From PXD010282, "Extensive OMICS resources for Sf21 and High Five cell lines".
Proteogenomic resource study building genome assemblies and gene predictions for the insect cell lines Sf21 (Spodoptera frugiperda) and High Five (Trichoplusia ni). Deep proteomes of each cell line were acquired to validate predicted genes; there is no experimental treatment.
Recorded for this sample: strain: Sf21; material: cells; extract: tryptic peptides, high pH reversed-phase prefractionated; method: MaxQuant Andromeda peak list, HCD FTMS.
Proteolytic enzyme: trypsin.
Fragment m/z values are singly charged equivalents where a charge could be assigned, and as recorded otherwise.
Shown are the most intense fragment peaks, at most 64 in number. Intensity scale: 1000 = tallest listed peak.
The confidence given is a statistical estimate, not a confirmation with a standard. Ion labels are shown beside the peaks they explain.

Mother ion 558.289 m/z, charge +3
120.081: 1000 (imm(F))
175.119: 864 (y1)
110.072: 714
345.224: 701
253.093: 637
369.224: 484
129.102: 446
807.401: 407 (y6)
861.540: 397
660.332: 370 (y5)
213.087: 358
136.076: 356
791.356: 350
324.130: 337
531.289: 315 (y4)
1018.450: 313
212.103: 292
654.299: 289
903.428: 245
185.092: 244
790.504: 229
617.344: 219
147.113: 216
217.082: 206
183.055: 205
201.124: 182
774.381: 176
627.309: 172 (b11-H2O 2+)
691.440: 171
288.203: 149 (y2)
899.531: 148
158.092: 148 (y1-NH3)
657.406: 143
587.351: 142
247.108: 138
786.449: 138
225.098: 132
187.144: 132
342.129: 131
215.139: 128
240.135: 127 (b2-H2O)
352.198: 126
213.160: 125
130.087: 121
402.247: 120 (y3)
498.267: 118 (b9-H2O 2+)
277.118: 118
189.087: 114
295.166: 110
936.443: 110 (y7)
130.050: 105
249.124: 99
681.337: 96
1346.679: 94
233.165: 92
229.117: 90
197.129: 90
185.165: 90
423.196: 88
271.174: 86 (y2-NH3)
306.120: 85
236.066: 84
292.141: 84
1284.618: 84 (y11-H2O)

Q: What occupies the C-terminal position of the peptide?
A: Residue: arginine (R).

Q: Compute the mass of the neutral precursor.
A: Using (m/z − 1.00728) × 3, the mass is 1671.845 Da.

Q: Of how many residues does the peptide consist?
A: Length: 14 residues.

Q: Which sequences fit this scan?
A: EKLPPATEFEENLR
Estimated probability: 99%
Alternatives: none close